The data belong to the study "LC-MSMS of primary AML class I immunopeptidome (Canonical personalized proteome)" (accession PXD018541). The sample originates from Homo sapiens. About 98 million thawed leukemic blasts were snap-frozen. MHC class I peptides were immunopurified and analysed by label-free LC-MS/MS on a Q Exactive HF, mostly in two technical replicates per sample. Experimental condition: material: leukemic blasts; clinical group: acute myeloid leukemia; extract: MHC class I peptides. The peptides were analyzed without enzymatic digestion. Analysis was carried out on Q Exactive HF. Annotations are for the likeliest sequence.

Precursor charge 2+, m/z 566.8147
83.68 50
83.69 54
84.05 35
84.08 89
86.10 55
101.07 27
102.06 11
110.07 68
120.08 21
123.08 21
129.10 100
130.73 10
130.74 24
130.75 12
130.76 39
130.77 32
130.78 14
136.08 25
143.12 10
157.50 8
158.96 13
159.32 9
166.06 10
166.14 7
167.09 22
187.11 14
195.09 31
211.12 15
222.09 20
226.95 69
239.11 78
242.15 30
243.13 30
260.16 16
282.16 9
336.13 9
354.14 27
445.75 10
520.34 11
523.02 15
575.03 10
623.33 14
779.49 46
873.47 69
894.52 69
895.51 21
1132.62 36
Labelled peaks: 260.16 (y2); 779.49 (y6); 894.52 (y7); 239.11 (b2); 354.14 (b3); 623.33 (b5); 873.47 (b7); 242.15 (y2-18); 243.13 (y2-17); 336.13 (b3-18); 211.12 (a2); 1132.62 (p); 520.34 (internal LRIH); 84.05 (imm Q-17); 86.10 (imm L/I); 101.07 (imm Q); 110.07 (imm H)
Top hit: THDLRIHQL
Assignment confidence: very strong
Calculated mass: 1131.6149 Da
Explained intensity: 45%
Bond coverage: 4 of 8
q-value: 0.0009
Source protein: Intermembrane lipid transfer protein VPS13D (VPS13D, Q5THJ4)
Location: 2964-2972
Organism: Homo sapiens
Order taken from the database: T1-H2, L4-R5, I6-H7, Q8-L9